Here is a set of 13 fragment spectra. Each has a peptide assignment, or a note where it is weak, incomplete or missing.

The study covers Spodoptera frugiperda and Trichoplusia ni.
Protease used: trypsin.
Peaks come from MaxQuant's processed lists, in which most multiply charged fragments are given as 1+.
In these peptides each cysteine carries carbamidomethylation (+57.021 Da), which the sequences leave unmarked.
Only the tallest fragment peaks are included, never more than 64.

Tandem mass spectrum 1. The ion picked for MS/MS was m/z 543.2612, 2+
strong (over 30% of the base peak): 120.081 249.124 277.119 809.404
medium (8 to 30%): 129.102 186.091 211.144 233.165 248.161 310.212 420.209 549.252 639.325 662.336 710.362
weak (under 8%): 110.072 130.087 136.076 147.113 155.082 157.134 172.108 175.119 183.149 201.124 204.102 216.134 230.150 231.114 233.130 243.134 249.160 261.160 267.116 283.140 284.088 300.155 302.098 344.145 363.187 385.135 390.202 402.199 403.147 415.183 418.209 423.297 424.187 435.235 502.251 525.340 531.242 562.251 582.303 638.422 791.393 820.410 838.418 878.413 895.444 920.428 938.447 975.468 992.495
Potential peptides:
* FEFLEGDTK	confident, 99%
Matched peaks: imm(F) at 120.081; y1-H2O at 129.102; y1-NH3 at 130.087; y1 at 147.113; y2-H2O at 230.150; internal-FL-CO at 233.165; internal-LE at 243.134; y2 at 248.161; a2 at 249.124; internal-FL at 261.160; b2 at 277.119; internal-EGD-H2O at 284.088; internal-LEG at 300.155; internal-EGD at 302.098; y3 at 363.187; internal-EFL at 390.202; y4-H2O at 402.199; internal-EGDT at 403.147; internal-LEGD at 415.183; y4 at 420.209; b3 at 424.187; y5-H2O at 531.242; y5 at 549.252; y6 at 662.336; y7-H2O at 791.393; y7 at 809.404; y8-H2O at 920.428; y8 at 938.447

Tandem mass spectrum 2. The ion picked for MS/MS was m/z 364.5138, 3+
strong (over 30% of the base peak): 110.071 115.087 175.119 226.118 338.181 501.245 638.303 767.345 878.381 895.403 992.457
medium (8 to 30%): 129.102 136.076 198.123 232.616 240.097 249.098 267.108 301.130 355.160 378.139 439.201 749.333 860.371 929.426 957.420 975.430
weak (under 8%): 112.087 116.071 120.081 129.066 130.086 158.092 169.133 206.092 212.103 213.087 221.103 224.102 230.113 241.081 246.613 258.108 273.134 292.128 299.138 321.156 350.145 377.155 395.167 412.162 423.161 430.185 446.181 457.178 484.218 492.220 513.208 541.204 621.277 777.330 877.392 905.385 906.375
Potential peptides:
* VPQEHYYR	confident, 99%
Matched peaks: imm(H) at 110.071; imm(R-NH3) at 112.087; imm(Y) at 136.076; y1-NH3 at 158.092; a2 at 169.133; y1 at 175.119; internal-PQ-CO at 198.123; internal-PQ at 226.118; internal-QE-CO at 230.113; internal-QE-H2O at 240.097; internal-EH-H2O at 249.098; internal-QE at 258.108; internal-EH at 267.108; internal-HY-CO at 273.134; y6+++ at 299.138; internal-HY at 301.130; y2-NH3 at 321.156; y2 at 338.181; internal-PQE at 355.160; internal-QEH-H2O at 377.155; internal-QEH at 395.167; y6-H2O++ at 439.201; y3-NH3 at 484.218; internal-PQEH at 492.220; y3 at 501.245; y4-NH3 at 621.277; y4 at 638.303; y5-H2O at 749.333; y5 at 767.345; y6-H2O at 877.392; y6-NH3 at 878.381; y6 at 895.403; y7-NH3 at 975.430; y7 at 992.457

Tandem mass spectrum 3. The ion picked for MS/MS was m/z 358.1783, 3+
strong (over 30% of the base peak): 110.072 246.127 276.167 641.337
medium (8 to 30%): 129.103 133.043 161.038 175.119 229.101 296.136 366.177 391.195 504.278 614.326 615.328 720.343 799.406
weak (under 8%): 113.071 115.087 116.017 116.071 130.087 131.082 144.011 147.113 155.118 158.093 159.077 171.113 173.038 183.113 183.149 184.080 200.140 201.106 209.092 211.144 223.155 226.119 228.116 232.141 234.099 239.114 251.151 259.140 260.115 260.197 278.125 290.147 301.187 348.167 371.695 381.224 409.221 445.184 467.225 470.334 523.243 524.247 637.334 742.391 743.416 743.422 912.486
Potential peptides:
* CLGTHLDTR	confident, 99%
Matched peaks: imm(H) at 110.072; internal-GT-CO at 131.082; a1 at 133.043; y1-NH3 at 158.093; internal-GT at 159.077; internal-LG at 171.113; y1 at 175.119; internal-HL-CO at 223.155; internal-TH at 239.114; a2 at 246.127; internal-HL at 251.151; y2-NH3 at 259.140; y2 at 276.167; internal-GTH-H2O at 278.125; internal-GTH at 296.136; internal-HLD at 366.177; y6++ at 371.695; y3 at 391.195; internal-LGTH at 409.221; internal-THLD at 467.225; y4 at 504.278; y5 at 641.337; y6 at 742.391; y7 at 799.406; y8 at 912.486

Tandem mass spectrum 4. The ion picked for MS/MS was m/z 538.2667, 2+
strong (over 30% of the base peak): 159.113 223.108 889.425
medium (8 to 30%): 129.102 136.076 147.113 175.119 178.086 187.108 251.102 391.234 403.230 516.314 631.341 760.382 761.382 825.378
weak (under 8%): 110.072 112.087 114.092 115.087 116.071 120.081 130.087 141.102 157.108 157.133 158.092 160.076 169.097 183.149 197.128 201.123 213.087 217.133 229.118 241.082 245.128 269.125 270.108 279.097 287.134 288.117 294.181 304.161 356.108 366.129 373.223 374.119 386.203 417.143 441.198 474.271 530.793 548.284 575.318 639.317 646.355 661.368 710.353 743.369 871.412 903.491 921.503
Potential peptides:
* SVEEDIVER	confident, 99%
Matched peaks: imm(R-NH3) at 112.087; y1-H2O at 157.108; y1-NH3 at 158.092; a2 at 159.113; b2-H2O at 169.097; y1 at 175.119; b2 at 187.108; y2-NH3 at 287.134; y2 at 304.161; internal-EED-H2O at 356.108; internal-EED at 374.119; y3-NH3 at 386.203; y3 at 403.230; y4 at 516.314; y5 at 631.341; y6 at 760.382; y7-H2O at 871.412; y7 at 889.425

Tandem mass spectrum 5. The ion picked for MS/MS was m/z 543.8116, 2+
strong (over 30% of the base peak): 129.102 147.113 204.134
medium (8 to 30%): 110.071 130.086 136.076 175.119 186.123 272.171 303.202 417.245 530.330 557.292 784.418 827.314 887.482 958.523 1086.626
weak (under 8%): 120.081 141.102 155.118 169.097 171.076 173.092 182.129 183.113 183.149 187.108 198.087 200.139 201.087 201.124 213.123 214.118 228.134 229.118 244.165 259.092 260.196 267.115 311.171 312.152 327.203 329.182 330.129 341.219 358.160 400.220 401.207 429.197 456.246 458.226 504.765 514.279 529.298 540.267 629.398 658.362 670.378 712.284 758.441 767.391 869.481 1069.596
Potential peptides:
* KAEEVINVGK	confident, 99%
Matched peaks: y1-H2O at 129.102; y1-NH3 at 130.086; y1 at 147.113; internal-AE-CO at 173.092; b2-H2O at 182.129; b2-NH3 at 183.113; y2-H2O at 186.123; y2-NH3 at 187.108; b2 at 200.139; internal-AE at 201.087; internal-EV-CO at 201.124; y2 at 204.134; internal-NV at 214.118; internal-IN at 228.134; internal-EV at 229.118; internal-EE at 259.092; y3 at 303.202; b3-H2O at 311.171; b3-NH3 at 312.152; internal-VIN at 327.203; b3 at 329.182; internal-AEE at 330.129; internal-EEV at 358.160; y4-NH3 at 400.220; y4 at 417.245; internal-AEEV at 429.197; internal-EVIN at 456.246; b4 at 458.226; a5 at 529.298; y5 at 530.330; b5-NH3 at 540.267; b5 at 557.292; y6 at 629.398; b6 at 670.378; y7 at 758.441; b7-NH3 at 767.391; b7 at 784.418; y8 at 887.482; y9 at 958.523

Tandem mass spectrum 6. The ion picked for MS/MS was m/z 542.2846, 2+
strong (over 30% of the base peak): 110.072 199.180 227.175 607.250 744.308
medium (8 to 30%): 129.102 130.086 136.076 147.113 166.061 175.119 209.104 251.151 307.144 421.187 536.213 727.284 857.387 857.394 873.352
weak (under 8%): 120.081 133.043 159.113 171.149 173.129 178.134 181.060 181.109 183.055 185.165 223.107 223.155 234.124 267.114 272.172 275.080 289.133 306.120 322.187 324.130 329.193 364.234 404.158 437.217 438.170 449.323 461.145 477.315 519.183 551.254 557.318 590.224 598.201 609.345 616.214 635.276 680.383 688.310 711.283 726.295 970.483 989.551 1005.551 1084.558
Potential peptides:
* LLIHADNCK	possible, 50%
* LLLHADNCK	possible, 50%
These differ only by I and L, which have the same mass.
Matched peaks for the first candidate: imm(H) at 110.072; y1-H2O at 129.102; y1-NH3 at 130.086; imm(C(cam)) at 133.043; y1 at 147.113; internal-HA-CO at 181.109; a2 at 199.180; internal-HA at 209.104; internal-IH-CO at 223.155; b2 at 227.175; internal-IH at 251.151; internal-NC at 275.080; y2-H2O at 289.133; y2 at 307.144; internal-IHA at 322.187; internal-HAD at 324.130; internal-LIH at 364.234; y3-NH3 at 404.158; y3 at 421.187; internal-IHAD at 437.217; internal-HADN at 438.170; a4 at 449.323; internal-ADNC at 461.145; b4 at 477.315; y4-NH3 at 519.183; y4 at 536.213; y5-NH3 at 590.224; y5 at 607.250; y6-H2O at 726.295; y6-NH3 at 727.284; y6 at 744.308; y7 at 857.394; y8 at 970.483

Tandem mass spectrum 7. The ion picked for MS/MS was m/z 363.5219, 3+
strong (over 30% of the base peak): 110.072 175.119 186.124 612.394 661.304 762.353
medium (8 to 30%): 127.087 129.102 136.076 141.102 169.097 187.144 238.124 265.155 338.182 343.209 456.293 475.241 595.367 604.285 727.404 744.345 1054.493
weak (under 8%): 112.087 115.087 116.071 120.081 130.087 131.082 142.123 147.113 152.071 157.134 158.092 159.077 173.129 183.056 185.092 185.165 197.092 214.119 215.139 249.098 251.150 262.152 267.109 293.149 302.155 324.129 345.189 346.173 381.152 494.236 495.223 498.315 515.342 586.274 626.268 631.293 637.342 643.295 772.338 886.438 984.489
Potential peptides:
* NVITGEHYR	confident, 99%
Matched peaks: imm(H) at 110.072; imm(R-NH3) at 112.087; internal-TG-CO at 131.082; imm(Y) at 136.076; y1-NH3 at 158.092; internal-TG at 159.077; y1 at 175.119; a2 at 186.124; internal-IT-CO at 187.144; b2-NH3 at 197.092; b2 at 214.119; internal-IT at 215.139; y3++ at 238.124; internal-EH-H2O at 249.098; internal-EH at 267.109; internal-GEH at 324.129; y2 at 338.182; y3 at 475.241; y4-H2O at 586.274; y4 at 604.285; y5-H2O at 643.295; y5 at 661.304; y6-H2O at 744.345; y6 at 762.353

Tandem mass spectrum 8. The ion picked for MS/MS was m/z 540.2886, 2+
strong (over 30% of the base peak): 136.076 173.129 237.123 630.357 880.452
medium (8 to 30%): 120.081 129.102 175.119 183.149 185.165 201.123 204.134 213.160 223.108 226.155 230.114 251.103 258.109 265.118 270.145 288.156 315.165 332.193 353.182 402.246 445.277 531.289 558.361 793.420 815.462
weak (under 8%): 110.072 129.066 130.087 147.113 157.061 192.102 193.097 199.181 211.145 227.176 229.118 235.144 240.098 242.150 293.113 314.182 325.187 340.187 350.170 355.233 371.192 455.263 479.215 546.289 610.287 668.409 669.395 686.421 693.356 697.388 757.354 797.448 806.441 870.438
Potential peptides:
* TYEQLLQGK	confident, 99%
Matched peaks: y1-H2O at 129.102; y1-NH3 at 130.087; imm(Y) at 136.076; y1 at 147.113; y2 at 204.134; a2 at 237.123; b2 at 265.118; y3-H2O at 314.182; y3-NH3 at 315.165; y3 at 332.193; internal-EQL-H2O at 353.182; internal-QLL at 355.233; internal-EQL at 371.192; y4 at 445.277; precursor-H2O++ at 531.289; y5 at 558.361; y6-NH3 at 669.395; y6 at 686.421; y7-H2O at 797.448; y7 at 815.462

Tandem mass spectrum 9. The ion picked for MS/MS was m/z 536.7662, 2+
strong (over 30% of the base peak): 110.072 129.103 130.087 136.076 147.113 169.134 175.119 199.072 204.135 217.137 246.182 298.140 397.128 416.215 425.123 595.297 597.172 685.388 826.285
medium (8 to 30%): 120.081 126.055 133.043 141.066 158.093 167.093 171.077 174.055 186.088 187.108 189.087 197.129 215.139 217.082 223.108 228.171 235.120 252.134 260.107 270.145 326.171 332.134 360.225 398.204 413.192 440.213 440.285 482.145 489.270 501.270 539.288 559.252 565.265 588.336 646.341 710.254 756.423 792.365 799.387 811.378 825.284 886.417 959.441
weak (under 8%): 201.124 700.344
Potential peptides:
* IMQFHPDGK	confident, 99%
Matched peaks: imm(H) at 110.072; imm(F) at 120.081; y1-H2O at 129.103; y1-NH3 at 130.087; y1 at 147.113; y2-NH3 at 187.108; y2 at 204.135; a2 at 217.137; y4-H2O at 398.204; internal-QFH at 413.192; y4 at 416.215; y6 at 700.344; y7-NH3 at 811.378; y8 at 959.441

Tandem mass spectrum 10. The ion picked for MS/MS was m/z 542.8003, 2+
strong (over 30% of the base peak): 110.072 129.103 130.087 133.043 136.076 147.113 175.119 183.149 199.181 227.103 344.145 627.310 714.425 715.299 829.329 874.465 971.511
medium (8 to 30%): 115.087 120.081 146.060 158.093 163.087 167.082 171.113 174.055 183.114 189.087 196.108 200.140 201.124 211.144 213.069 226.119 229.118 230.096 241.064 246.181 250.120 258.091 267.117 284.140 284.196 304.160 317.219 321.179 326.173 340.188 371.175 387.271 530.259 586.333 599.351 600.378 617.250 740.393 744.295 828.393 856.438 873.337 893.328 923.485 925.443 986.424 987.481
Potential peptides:
* IPCNNVVLR	confident, 99%
Matched peaks: imm(C(cam)) at 133.043; y1-NH3 at 158.093; y1 at 175.119; a2 at 183.149; b2 at 211.144; b3 at 371.175; y3 at 387.271; y5 at 600.378; y6 at 714.425; y7 at 874.465; y8 at 971.511

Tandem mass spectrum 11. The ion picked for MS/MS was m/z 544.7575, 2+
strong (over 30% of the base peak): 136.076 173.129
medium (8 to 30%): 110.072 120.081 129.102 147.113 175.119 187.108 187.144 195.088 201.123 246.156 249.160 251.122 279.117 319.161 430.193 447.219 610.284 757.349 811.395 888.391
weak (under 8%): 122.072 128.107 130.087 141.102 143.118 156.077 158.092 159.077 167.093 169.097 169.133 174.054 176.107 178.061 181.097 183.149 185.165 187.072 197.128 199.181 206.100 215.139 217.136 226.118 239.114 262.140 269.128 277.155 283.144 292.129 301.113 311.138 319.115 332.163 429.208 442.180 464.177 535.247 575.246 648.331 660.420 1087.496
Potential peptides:
* SLMFYQGDK	confident, 99%
Matched peaks: imm(F) at 120.081; y1-H2O at 129.102; y1-NH3 at 130.087; imm(Y) at 136.076; y1 at 147.113; a2 at 173.129; b2 at 201.123; internal-MF-CO at 251.122; y2 at 262.140; internal-MF at 279.117; internal-FY-CO at 283.144; internal-YQ at 292.129; internal-QGD at 301.113; internal-FY at 311.138; y3 at 319.161; b3 at 332.163; y4-H2O at 429.208; y4-NH3 at 430.193; internal-MFY at 442.180; y4 at 447.219; internal-YQGD at 464.177; y5 at 610.284; y6 at 757.349; y7 at 888.391

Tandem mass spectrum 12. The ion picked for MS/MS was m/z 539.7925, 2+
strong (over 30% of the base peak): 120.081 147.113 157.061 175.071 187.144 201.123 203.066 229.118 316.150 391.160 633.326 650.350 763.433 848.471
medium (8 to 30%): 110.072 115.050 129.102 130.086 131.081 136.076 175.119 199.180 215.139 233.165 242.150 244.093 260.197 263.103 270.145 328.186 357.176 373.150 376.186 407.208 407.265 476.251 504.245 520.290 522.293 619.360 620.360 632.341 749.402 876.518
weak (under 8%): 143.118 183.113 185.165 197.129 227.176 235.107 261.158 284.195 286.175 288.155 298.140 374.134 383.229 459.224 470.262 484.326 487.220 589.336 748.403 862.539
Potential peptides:
* SDLLQDFIK	confident, 99%
Matched peaks: imm(F) at 120.081; y1-H2O at 129.102; y1-NH3 at 130.086; y1 at 147.113; a2 at 175.071; b2 at 203.066; y2 at 260.197; a3 at 288.155; b3-H2O at 298.140; b3 at 316.150; internal-LQD at 357.176; internal-DFI at 376.186; internal-QDF at 391.160; y3 at 407.265; internal-DLLQ at 470.262; internal-LQDF at 504.245; y4 at 522.293; y5-H2O at 632.341; y5-NH3 at 633.326; y5 at 650.350; y6 at 763.433; y7 at 876.518

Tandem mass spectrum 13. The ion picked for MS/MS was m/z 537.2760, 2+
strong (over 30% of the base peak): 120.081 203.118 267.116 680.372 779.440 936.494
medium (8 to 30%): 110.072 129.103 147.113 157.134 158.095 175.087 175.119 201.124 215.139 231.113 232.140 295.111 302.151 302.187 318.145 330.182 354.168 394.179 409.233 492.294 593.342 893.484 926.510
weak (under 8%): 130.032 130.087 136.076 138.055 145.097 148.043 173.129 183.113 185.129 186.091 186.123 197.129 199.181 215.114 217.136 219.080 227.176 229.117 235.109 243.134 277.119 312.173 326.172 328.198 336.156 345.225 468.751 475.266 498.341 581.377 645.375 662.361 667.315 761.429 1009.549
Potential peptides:
* M(+15.99)FVSTFLGR	confident, 99%
Matched peaks: imm(F) at 120.081; y1-NH3 at 158.095; y1 at 175.119; y2-NH3 at 215.114; b2-CH4SO at 231.113; y2 at 232.140; a2 at 267.116; b2 at 295.111; internal-STF-H2O at 318.145; y3-NH3 at 328.198; b3-CH4SO at 330.182; internal-STF at 336.156; y3 at 345.225; b3 at 394.179; y4-NH3 at 475.266; y4 at 492.294; y5 at 593.342; y6-H2O at 662.361; y6 at 680.372; y7-H2O at 761.429; y7 at 779.440; y8 at 926.510